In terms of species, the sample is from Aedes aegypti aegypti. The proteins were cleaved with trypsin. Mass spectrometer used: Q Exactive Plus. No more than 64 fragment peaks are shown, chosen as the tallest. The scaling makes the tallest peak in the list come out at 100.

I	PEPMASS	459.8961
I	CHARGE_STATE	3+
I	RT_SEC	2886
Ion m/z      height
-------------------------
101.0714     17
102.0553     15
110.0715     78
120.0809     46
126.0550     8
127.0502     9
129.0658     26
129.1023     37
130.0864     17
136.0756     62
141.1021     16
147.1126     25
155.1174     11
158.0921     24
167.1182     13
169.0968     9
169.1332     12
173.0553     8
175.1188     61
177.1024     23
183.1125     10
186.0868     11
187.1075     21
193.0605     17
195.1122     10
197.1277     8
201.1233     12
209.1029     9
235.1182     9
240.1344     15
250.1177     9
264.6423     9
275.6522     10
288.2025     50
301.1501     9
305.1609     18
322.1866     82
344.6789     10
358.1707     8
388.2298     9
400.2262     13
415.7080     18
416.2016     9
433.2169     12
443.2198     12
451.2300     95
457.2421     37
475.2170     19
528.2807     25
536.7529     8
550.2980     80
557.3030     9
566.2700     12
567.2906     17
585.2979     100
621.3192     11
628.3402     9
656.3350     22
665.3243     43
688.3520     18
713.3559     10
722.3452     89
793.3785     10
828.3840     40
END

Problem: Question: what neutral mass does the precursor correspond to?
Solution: 1376.666 Da, from (m/z − 1.00728) × 3.

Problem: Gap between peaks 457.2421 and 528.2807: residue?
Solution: Between the peaks lies a gap of 71.0386, matching alanine (A), for which the residue mass is 71.0371.

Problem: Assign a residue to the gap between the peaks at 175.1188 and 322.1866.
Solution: The gap amounts to 147.0678; the matching residue is phenylalanine (F) at residue mass 147.0684.

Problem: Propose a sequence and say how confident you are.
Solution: KGDVGAGAGDVEFR, 0.99

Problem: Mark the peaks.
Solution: b(7) (585.2979), y(3) (451.2300), y(6) (722.3452), y(2) (322.1866), y(4) (550.2980), y(1) (175.1188), imm. F (120.0809), y(5) (665.3243), b(10) (828.3840), b(5) (457.2421), internal-GA (129.0658), b(6) (528.2807), y(1)-NH3 (158.0921), b(8) (656.3350), y(2)-NH3 (305.1609), b(7)-H2O (567.2906), internal-GA-CO (101.0714), imm. E (102.0553), y(3)-H2O (433.2169), internal-GAG (186.0868), b(9) (713.3559), y(7) (793.3785), y(4)++ (275.6522), b(2)-NH3 (169.0968), b(6)++ (264.6423), a(8) (628.3402), b(3) (301.1501), a(7) (557.3030), internal-GD (173.0553)

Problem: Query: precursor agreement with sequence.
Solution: Calc. m/z 459.8968, error -1.4 ppm.